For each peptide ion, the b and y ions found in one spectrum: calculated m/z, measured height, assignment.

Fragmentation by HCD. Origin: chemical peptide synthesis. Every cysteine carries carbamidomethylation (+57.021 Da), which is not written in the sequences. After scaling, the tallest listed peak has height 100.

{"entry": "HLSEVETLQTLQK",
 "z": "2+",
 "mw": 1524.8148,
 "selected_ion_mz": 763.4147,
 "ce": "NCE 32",
 "msms": [[147.113,11,"y1"],[251.150,100,"b2"],[275.171,11,"y2"],[338.182,7,"b3"],[388.255,10,"y3"],[467.225,8,"b4"],[489.303,14,"y4"],[566.293,8,"b5"],[569.791,5,"b10^2"],[617.362,8,"y5"],[695.336,12,"b6"],[730.446,5,"y6"],[796.384,12,"b7"],[831.493,9,"y7"],[909.468,13,"b8"],[960.536,9,"y8"],[1037.526,13,"b9"],[1059.604,10,"y9"],[1138.574,6,"b10"],[1188.647,7,"y10"],[1251.658,6,"b11"],[1275.679,66,"y11"],[1388.763,12,"y12"]]}

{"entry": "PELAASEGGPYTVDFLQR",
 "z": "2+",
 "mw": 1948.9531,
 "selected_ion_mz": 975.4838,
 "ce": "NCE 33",
 "msms": [[175.119,14,"y1"],[227.103,100,"b2"],[303.178,10,"y2"],[340.187,78,"b3"],[411.224,36,"b4"],[416.262,11,"y3"],[482.261,19,"b5"],[563.330,58,"y4"],[569.293,7,"b6"],[569.798,1,"y9^2"],[678.357,23,"y5"],[698.336,5,"b7"],[755.357,3,"b8"],[777.425,13,"y6"],[812.378,3,"b9"],[878.473,16,"y7"],[1041.536,4,"y8"],[1138.589,39,"y9"],[1195.611,28,"y10"],[1252.632,76,"y11"],[1381.675,22,"y12"],[1387.638,1,"b14"],[1468.707,42,"y13"],[1539.744,27,"y14"],[1610.781,12,"y15"],[1723.865,3,"y16"]]}

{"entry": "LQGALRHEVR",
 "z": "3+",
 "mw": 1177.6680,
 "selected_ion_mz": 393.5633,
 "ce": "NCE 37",
 "msms": [[175.119,100,"y1"],[242.150,10,"b2"],[270.648,18,"y4^2"],[274.187,48,"y2"],[299.171,2,"b3"],[348.699,6,"y5^2"],[403.230,21,"y3"],[405.241,7,"y6^2"],[440.759,8,"y7^2"],[469.270,67,"y8^2"],[533.299,35,"y9^2"],[540.289,50,"y4"]]}

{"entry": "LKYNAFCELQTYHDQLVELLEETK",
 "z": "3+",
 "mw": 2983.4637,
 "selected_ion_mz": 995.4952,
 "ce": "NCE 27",
 "msms": [[147.113,19,"y1"],[242.186,100,"b2"],[248.160,53,"y2"],[377.203,23,"y3"],[405.250,39,"b3"],[506.246,41,"y4"],[519.293,9,"b4"],[590.330,17,"b5"],[619.330,30,"y5"],[727.380,28,"y12^2"],[732.414,20,"y6"],[737.398,14,"b6"],[808.912,9,"y13^2"],[834.896,11,"b13^2"],[859.436,16,"y14^2"],[861.456,30,"y7"],[892.409,23,"b14^2"],[897.429,8,"b7"],[923.465,6,"y15^2"],[956.438,14,"b15^2"],[960.525,31,"y8"],[980.007,17,"y16^2"],[1012.980,11,"b16^2"],[1026.471,10,"b8"],[1044.528,12,"y17^2"],[1062.515,11,"b17^2"],[1073.609,15,"y9"],[1124.544,35,"y18^2"],[1127.036,11,"b18^2"],[1139.555,9,"b9"],[1183.578,12,"b19^2"],[1198.078,35,"y19^2"],[1201.667,22,"y10"],[1233.597,25,"y20^2"],[1240.120,7,"b20^2"],[1267.614,10,"b10"],[1290.618,26,"y21^2"],[1304.641,8,"b21^2"],[1316.694,30,"y11"],[1368.662,4,"b11"],[1369.162,6,"b22^2"],[1372.150,55,"y22^2"],[1453.753,23,"y12"],[1531.725,6,"b12"],[1616.817,9,"y13"],[1717.864,6,"y14"]]}

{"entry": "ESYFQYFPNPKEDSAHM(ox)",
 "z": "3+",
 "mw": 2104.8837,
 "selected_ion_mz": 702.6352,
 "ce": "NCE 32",
 "msms": [[166.053,15,"y1"],[217.082,18,"b2"],[303.112,24,"y2"],[374.149,4,"y3"],[380.145,13,"b3"],[417.177,1,"y7^2"],[461.181,13,"y4"],[465.703,21,"y8^2"],[522.724,11,"y9^2"],[527.214,3,"b4"],[571.251,100,"y10^2"],[576.208,7,"y5"],[644.785,56,"y11^2"],[655.272,1,"b5"],[705.251,12,"y6"],[726.317,37,"y12^2"],[790.346,17,"y13^2"],[818.336,1,"b6"],[833.346,4,"y7"],[863.880,13,"y14^2"],[930.399,47,"y8"],[945.412,3,"y15^2"],[988.928,1,"y16^2"],[1044.442,7,"y9"],[1141.494,46,"y10"],[1288.563,6,"y11"],[1451.626,1,"y12"]]}

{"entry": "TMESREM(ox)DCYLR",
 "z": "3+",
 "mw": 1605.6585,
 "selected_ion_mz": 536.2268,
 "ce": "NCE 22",
 "msms": [[175.119,1,"y1"],[233.095,14,"b2"],[288.203,1,"y2"],[303.139,1,"b5^2"],[362.138,2,"b3"],[437.183,1,"y6^2"],[441.178,1,"b7^2"],[451.266,1,"y3"],[498.692,1,"b8^2"],[579.755,1,"y8^2"],[611.297,1,"y4"],[623.271,13,"y9^2"],[687.792,100,"y10^2"],[726.324,1,"y5"],[753.313,10,"y11^2"],[1002.402,1,"y7"]]}

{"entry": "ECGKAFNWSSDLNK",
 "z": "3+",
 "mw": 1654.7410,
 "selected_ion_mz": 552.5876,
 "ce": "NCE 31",
 "msms": [[147.113,13,"y1"],[245.137,1,"y4^2"],[261.156,27,"y2"],[288.653,3,"y5^2"],[332.169,2,"y6^2"],[374.240,23,"y3"],[425.209,4,"y7^2"],[475.197,2,"b4"],[489.267,17,"y4"],[497.216,1,"b8^2"],[546.234,1,"b5"],[576.299,75,"y5"],[655.330,2,"y11^2"],[663.331,100,"y6"],[683.841,20,"y12^2"],[693.302,4,"b6"],[763.856,7,"y13^2"],[807.345,7,"b7"],[849.410,24,"y7"],[963.453,5,"y8"],[993.425,2,"b8"],[1110.521,3,"y9"],[1181.559,3,"y10"]]}

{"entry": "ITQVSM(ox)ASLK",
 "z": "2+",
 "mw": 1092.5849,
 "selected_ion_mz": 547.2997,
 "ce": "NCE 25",
 "msms": [[147.113,9,"y1"],[215.139,55,"b2"],[260.197,5,"y2"],[326.670,5,"y6^2"],[343.198,26,"b3"],[347.229,8,"y3"],[376.205,1,"y7^2"],[418.266,9,"y4"],[440.234,59,"y8^2"],[442.266,15,"b4"],[490.758,79,"y9^2"],[529.298,2,"b5"],[565.301,10,"y5"],[652.333,96,"y6"],[676.333,1,"b6"],[747.371,2,"b7"],[751.402,95,"y7"],[834.403,2,"b8"],[879.460,100,"y8"],[947.487,1,"b9"],[980.508,37,"y9"]]}

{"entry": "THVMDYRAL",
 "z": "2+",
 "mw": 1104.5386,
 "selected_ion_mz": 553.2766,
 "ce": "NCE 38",
 "msms": [[132.102,3,"y1"],[203.139,3,"y2"],[239.114,82,"b2"],[338.182,19,"b3"],[359.240,4,"y3"],[502.753,6,"y8^2"],[522.303,100,"y4"],[584.250,4,"b5"],[637.330,10,"y5"],[768.371,44,"y6"],[867.439,70,"y7"]]}

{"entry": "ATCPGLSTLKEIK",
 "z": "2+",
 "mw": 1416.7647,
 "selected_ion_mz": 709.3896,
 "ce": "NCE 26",
 "msms": [[147.113,5,"y1"],[260.197,9,"y2"],[333.123,13,"b3"],[517.334,5,"y4"],[543.332,43,"y10^2"],[600.281,4,"b6"],[623.347,82,"y11^2"],[673.871,10,"y12^2"],[731.466,9,"y6"],[818.498,18,"y7"],[1085.656,100,"y10"],[1158.582,10,"b11"],[1271.666,7,"b12"]]}